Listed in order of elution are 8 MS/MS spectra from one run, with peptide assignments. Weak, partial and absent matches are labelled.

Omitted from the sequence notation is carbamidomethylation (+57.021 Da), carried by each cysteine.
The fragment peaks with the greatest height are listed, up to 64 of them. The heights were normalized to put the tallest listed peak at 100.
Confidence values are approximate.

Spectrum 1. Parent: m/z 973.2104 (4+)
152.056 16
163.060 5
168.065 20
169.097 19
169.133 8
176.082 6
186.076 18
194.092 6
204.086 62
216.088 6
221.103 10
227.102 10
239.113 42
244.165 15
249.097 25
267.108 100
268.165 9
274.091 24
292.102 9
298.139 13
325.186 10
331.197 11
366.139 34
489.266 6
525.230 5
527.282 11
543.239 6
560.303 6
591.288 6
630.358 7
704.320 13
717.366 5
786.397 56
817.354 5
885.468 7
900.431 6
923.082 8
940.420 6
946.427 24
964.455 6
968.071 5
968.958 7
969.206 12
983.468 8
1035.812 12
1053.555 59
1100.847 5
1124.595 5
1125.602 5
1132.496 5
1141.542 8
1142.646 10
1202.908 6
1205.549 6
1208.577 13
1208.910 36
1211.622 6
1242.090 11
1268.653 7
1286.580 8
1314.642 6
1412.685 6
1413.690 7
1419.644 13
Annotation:
169.097,internal-PA
227.102,internal-EP
239.113,a(2)
244.165,y(2)
249.097,b(2)-18
267.108,b(2)
268.165,internal-PAV
298.139,internal-AEP
325.186,internal-PVQ
331.197,y(3)
489.266,y(5)
527.282,y(11)^2
543.239,internal-PEASAS
560.303,y(6)
591.288,b(5)
704.320,b(13)^2
786.397,y(8)
885.468,y(9)
946.427,b(29)^3
968.958,prec-17^4
969.206,prec-17^4 iso1
983.468,b(9)
1053.555,y(11)
1124.595,y(12)
1125.602,y(12) iso1
1208.577,y(38)^3
1208.910,y(38)^3 iso1
1211.622,y(13)
1242.090,y(27)^2
1268.653,y(14)
ID: HEPVQPSAHHSAEPAEAGKAETSEGSGSAPAVPEASASPK, probability 0.90

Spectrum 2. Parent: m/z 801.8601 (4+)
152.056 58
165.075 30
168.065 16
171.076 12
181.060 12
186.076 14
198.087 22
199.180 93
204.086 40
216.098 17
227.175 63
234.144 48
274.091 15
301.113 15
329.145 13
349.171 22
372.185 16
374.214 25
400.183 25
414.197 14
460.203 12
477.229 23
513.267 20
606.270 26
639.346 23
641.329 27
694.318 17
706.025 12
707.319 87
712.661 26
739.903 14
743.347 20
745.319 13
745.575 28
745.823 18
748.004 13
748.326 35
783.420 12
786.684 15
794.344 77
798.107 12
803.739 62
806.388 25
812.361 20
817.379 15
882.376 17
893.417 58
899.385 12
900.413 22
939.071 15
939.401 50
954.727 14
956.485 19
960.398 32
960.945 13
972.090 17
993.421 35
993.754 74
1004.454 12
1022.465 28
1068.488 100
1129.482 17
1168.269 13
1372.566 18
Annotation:
199.180,a(2)
227.175,b(2)
329.145,internal-AQE
374.214,y(3)
745.319,y(25)^4
745.575,y(25)^4 iso1
745.823,y(25)^4 iso2
817.379,y(7)
882.376,y(22)^3
900.413,y(8)-64
960.398,y(24)^3
993.421,y(25)^3
993.754,y(25)^3 iso1
ID: LLVSM[Oxidation]CQGNRDENQSINHQM[Oxidation]AQEDAQR, probability 0.60

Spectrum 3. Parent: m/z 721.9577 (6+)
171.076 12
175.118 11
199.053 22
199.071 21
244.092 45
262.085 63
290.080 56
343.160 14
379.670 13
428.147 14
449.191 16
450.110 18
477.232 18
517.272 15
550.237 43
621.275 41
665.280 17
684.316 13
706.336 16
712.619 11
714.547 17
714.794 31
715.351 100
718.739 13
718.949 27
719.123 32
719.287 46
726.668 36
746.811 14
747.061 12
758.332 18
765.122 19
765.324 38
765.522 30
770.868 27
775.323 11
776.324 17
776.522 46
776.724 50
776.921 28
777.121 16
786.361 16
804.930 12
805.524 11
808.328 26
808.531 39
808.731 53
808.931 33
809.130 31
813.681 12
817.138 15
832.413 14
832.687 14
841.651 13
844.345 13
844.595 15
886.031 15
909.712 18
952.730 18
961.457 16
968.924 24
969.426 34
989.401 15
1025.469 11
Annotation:
175.118,y(1)
262.085,a(2)
290.080,b(2)
379.670,y(7)^2
428.147,b(8)^2
449.191,y(4)
450.110,b(3)
550.237,y(5)
621.275,y(6)
718.949,prec-18^6
719.123,prec-17^6
719.287,prec-17^6 iso1
758.332,y(7)
813.681,y(21)^3
832.687,y(22)^3
886.031,y(23)^3
909.712,y(24)^3
989.401,y(9)
ID: CECGPGGHVTCQEGAACGPHEECRLEDGVQACHATGCGR, probability 0.90

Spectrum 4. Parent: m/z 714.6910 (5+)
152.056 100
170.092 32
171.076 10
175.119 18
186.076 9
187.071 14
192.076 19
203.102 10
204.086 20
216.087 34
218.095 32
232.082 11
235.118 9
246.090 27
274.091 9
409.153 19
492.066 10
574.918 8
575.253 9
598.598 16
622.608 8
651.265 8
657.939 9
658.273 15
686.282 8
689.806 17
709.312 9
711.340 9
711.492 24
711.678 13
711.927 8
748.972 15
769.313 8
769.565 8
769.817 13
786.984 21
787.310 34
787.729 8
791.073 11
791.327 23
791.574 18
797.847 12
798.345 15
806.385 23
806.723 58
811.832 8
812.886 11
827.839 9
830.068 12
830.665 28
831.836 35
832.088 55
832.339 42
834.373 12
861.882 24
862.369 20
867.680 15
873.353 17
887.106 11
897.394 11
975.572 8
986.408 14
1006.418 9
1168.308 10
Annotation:
175.119,y(1)
218.095,a(2)
246.090,b(2)
409.153,b(3)
657.939,y(19)^3
658.273,y(19)^3 iso1
686.282,y(13)^2
748.972,y(22)^3
786.984,y(23)^3
811.832,y(16)^2
830.665,y(24)^3
834.373,y(6)
873.353,y(25)^3
986.408,y(19)^2
1006.418,y(8)
ID: NMYSGGENVQMNGDTPHDGGHGGGGHGDCEELQR, probability 0.90

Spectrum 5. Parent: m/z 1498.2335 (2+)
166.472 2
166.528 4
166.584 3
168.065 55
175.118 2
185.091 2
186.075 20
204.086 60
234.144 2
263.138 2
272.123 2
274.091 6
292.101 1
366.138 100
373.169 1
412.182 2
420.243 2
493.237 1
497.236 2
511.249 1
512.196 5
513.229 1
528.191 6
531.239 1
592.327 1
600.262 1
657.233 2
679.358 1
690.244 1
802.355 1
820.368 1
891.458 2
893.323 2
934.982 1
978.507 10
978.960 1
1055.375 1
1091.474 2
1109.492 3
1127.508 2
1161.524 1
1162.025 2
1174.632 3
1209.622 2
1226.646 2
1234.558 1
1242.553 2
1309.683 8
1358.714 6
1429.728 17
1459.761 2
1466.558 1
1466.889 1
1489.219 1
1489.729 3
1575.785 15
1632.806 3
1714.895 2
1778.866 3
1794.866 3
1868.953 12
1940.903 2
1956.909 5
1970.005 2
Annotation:
234.144,y(2)
272.123,b(3)-18
373.169,b(4)-18
420.243,y(4)
531.239,b(6)-18
592.327,y(6)
679.358,y(7)
820.368,b(9)-18
934.982,y(20)^2
978.507,y(10)
1109.492,b(12)-18
1127.508,b(12)
1174.632,y(12)
1358.714,y(14)
1459.761,y(15)
1489.219,prec-18^2
1489.729,prec-17^2
1714.895,y(18)
1868.953,y(20)
1970.005,y(21)
ID: TSTTSASTTSTTPGPGTTPSPVPTTSTASVSK, probability 0.90

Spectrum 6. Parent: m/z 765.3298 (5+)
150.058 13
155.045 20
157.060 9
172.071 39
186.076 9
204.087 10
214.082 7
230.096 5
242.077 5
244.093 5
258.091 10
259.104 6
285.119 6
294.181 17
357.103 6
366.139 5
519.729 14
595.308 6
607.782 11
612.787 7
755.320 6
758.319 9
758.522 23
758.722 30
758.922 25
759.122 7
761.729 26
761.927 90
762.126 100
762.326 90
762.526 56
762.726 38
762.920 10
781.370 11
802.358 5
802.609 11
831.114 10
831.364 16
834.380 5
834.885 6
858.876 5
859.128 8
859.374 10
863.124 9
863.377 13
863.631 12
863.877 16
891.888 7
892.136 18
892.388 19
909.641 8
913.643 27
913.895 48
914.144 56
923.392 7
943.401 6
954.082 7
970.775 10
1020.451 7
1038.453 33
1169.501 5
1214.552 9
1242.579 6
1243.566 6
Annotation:
155.045,b(2)-17
172.071,b(2)
242.077,b(3)-17
259.104,b(3)
294.181,y(2)
357.103,b(4)-17
519.729,y(9)^2
595.308,y(5)
761.729,prec-18^5
761.927,prec-17^5
762.126,prec-17^5 iso1
762.326,y(13)-17^2
781.370,y(7)
923.392,y(8)-18
1020.451,y(9)-18
1038.453,y(9)
1169.501,y(10)
ID: GNSDQDSFLHENSLHQEESQKENMPCGETAEFK, probability 0.90

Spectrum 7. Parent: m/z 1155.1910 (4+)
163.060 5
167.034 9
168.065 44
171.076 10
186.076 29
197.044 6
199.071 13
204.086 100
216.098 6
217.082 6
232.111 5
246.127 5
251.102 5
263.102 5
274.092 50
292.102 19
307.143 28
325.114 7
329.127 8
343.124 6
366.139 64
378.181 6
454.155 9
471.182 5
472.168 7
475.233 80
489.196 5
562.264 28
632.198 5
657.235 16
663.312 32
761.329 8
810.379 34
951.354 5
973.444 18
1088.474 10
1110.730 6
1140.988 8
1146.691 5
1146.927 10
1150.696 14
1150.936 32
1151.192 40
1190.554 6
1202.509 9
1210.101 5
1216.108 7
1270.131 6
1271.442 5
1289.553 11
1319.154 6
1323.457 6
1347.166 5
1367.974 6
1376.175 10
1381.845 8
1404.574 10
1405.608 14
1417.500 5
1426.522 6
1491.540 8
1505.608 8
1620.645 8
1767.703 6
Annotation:
199.071,b(2)-17
216.098,b(2)
217.082,internal-SE
263.102,internal-FD
307.143,y(2)
329.127,internal-PAC
343.124,b(4)-17
378.181,y(3)
471.182,b(5)-18
472.168,b(5)-17
475.233,y(4)
489.196,b(5)
562.264,y(5)
632.198,b(6)-17
663.312,y(6)
810.379,y(7)
973.444,y(8)
1088.474,y(9)
1150.696,prec-18^4
1150.936,prec-17^4
1151.192,prec-17^4 iso1
1202.509,y(10)
1270.131,b(32)^3
1289.553,y(11)
1319.154,b(33)^3
1367.974,b(23)-17^2
1381.845,b(35)^3
1404.574,y(12)
1417.500,b(24)-17^2
1505.608,y(13)
1620.645,y(14)
1767.703,y(15)
ID: QSGSECICM[Oxidation]SPEEDCSHHSEDLCVFDTDSNDYFTSPACK, probability 0.90

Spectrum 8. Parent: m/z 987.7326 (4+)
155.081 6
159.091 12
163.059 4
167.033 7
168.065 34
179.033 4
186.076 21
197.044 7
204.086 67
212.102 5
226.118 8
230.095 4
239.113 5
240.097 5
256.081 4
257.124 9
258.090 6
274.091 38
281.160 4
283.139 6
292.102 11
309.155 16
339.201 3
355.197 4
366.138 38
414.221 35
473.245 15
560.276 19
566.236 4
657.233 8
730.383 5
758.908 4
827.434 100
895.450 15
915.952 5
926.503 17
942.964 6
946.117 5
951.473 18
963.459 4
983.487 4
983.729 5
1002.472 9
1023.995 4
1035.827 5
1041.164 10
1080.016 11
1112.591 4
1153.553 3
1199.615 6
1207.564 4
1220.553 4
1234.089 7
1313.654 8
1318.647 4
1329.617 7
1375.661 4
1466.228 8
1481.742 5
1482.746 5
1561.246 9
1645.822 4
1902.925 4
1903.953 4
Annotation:
155.081,internal-PG
159.091,imm(W)
212.102,internal-PN
226.118,internal-QP
230.095,internal-PC-28
239.113,b(2)-18
240.097,b(2)-17
257.124,b(2)
258.090,internal-PC
283.139,internal-NPA
309.155,internal-PPN
339.201,internal-PQL
355.197,internal-PGLS
414.221,y(9)^2
473.245,y(5)
560.276,y(6)
566.236,internal-PCPPN
730.383,y(8)
827.434,y(9)
895.450,y(18)^2
915.952,b(19)^2
926.503,y(10)
942.964,b(20)-17^2
951.473,b(20)^2
1023.995,y(20)^2
1080.016,b(22)^2
1112.591,y(11)
1199.615,y(12)
1234.089,b(25)^2
1313.654,y(13)
1481.742,y(15)
1482.746,y(15) iso1
1561.246,b(31)^2
ID: QQPQLPRPPTTGGSEGAGAAPCPPNPANSWVPGLSPGGSR, probability 0.90

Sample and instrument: Enzyme used for proteolysis: trypsin. Fragmentation = HCD.